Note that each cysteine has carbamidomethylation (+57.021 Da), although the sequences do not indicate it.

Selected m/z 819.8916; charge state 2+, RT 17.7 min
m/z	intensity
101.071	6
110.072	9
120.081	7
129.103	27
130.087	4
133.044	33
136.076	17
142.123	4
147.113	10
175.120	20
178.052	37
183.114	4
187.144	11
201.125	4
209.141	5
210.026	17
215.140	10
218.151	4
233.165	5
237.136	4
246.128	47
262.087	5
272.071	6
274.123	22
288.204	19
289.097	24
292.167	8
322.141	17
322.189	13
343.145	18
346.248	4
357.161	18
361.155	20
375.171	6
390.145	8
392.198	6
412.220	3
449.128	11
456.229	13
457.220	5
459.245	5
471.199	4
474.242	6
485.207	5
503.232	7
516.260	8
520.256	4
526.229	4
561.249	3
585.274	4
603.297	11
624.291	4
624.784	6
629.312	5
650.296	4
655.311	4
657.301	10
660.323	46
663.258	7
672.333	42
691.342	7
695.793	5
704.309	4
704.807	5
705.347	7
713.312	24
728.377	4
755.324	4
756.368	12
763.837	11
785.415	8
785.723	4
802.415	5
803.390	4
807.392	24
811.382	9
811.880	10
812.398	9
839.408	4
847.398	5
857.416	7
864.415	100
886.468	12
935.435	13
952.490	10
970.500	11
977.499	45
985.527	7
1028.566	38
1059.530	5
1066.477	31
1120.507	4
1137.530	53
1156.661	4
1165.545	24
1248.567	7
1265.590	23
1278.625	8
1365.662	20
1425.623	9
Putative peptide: CLSLVMDDETEAKK
Match confidence: 0.98
Matched intensity: 25%
Cleavages seen: 7 of 13
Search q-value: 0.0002
Protein match: Nexilin (Nexn, Q7TPW1)
Position in protein: 157-170
Protein's organism: Mus musculus
Precursor neutral mass: 1637.769 Da
Order not fixed by the main ion series: C1-L2, D7-E11, A12-K13
Ion assignments: 129.103 (y1-H2O), 130.087 (y1-NH3), 133.044 (a1), 147.113 (y1), 246.128 (a2), 274.123 (b2), 343.145 (b3-H2O), 346.248 (y3), 361.155 (b3), 456.229 (b4-H2O), 474.242 (b4), 811.382 (precursor-NH3++), 811.880 (precursor-NH3++ isotope), 935.435 (y8), 1066.477 (y9), 1165.545 (y10), 1278.625 (y11), 1365.662 (y12)

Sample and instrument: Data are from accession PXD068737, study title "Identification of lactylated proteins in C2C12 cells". Species: Mus musculus. The study examines a lactate-responsive subtype of mitochondria-derived vesicles in mouse C2C12 muscle cells. Cells treated with lactate were lysed and lactylated proteins were enriched by immunoprecipitation with an anti-lactyl-lysine antibody and identified by LC-MS/MS. A single immunoprecipitation run is deposited. Experimental condition: strain: C2C12; material: cells; treatment: lactate; dose: 50 mM; extract: anti-lactyl-lysine immunoprecipitation. Digest: trypsin. Which instrument and fragmentation? Orbitrap Exploris 480 and HCD.